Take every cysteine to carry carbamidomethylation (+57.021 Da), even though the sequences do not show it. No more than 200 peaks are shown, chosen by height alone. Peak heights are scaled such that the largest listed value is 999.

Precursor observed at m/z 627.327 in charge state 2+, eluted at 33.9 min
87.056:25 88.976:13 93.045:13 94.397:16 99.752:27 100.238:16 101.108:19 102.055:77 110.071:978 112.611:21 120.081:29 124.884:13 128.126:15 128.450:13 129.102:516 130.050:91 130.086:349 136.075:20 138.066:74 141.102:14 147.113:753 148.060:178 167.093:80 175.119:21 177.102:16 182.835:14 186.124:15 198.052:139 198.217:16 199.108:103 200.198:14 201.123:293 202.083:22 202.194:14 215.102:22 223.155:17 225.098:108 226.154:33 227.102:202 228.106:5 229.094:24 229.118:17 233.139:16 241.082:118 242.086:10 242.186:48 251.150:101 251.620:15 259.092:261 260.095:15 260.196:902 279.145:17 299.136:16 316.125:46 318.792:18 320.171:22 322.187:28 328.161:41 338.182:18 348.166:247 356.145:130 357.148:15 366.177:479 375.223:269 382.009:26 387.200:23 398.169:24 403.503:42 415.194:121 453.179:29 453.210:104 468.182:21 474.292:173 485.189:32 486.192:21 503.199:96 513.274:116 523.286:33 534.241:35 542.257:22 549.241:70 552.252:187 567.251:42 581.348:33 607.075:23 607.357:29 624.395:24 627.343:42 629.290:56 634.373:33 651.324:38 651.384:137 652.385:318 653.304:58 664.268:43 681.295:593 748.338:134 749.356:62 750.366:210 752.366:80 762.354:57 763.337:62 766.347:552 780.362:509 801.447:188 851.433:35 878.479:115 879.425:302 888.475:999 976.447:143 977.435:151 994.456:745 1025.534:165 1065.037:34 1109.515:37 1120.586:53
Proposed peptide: DLHSNNVVDIK
Assignment confidence: 99%
Next best: none
Theoretical neutral mass: 1252.6412 Da
Matched intensity: 69%
Bonds covered: 9 of 10
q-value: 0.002
Precursor neutral mass: 1252.639 Da
Specificity: one end was not made by the enzyme
Order not shown by the fragments: D1-L2
Matched peaks: 87.056: immonium N, 101.108: immonium K, 110.071: immonium H, 129.102: y1-H2O, 130.086: y1-NH3, 147.113: y1, 201.123: a2, 202.083: int. SN, 215.102: int. VD, 223.155: int. LH-CO, 225.098: int. HS, 229.094: int. NN, 229.118: b2, 242.186: y2-H2O, 251.150: int. LH, 260.196: y2, 316.125: int. SNN, 328.161: int. NNV, 338.182: a3, 348.166: b3-H2O, 366.177: b3, 375.223: y3, 415.194: int. SNNV, 453.210: b4, 474.292: y4, 513.274: y9++, 549.241: b5-H2O, 567.251: b5, 664.268: b6-NH3, 681.295: b6, 752.366: a7, 762.354: b7-H2O, 763.337: b7-NH3, 780.362: b7, 801.447: y7, 851.433: a8, 879.425: b8, 888.475: y8, 976.447: b9-H2O, 977.435: b9-NH3, 994.456: b9, 1025.534: y9

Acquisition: Sample source (organism): Schistosoma mansoni. The sample: material: esophageal fragment of adult worm; time: adult, 45 days after mouse infection. The protease used was trypsin. Tandem mass spectra were obtained on Q Exactive HF.